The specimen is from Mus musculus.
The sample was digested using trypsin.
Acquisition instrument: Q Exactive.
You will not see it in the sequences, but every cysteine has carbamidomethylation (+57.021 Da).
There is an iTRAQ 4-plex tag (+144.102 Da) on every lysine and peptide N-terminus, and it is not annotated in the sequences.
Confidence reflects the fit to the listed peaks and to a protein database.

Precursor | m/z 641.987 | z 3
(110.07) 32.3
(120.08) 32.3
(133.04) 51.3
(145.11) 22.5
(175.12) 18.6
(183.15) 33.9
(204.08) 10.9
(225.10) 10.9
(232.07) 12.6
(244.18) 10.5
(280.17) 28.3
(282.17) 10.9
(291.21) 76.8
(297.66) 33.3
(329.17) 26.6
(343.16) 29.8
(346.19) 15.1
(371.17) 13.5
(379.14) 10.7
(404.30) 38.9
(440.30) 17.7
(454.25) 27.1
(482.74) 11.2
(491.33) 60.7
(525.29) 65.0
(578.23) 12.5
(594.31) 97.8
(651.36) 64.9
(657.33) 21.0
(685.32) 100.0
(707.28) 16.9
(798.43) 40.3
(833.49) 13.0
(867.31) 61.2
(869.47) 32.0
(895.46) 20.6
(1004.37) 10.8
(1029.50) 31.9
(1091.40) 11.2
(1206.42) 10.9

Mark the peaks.
b5	685.32
y1	291.21
b4	525.29
y4	651.36
y3	491.33
Imm-C(cam)	133.04
y5	798.43
y2	404.30
Imm-H	110.07
Imm-F	120.08
y6	869.47
y7	1029.50
b5²⁺	343.16
b3	454.25
whole tag	145.11
a5	657.33
b7	895.46
int CPL	371.17
int AC	232.07
int AC-CO	204.08
b1	282.17
int CAF	379.14

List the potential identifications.
HTAACPLCAFCSLK
Chance of being right: 0.99

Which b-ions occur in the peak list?
b1, b3, b4, b5 and b7.

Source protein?
Acrosin-binding protein (Acrbp, Q3V140), residues 365 to 378.

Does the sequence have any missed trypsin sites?
No, none.

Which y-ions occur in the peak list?
y1, y2, y3, y4, y5, y6 and y7.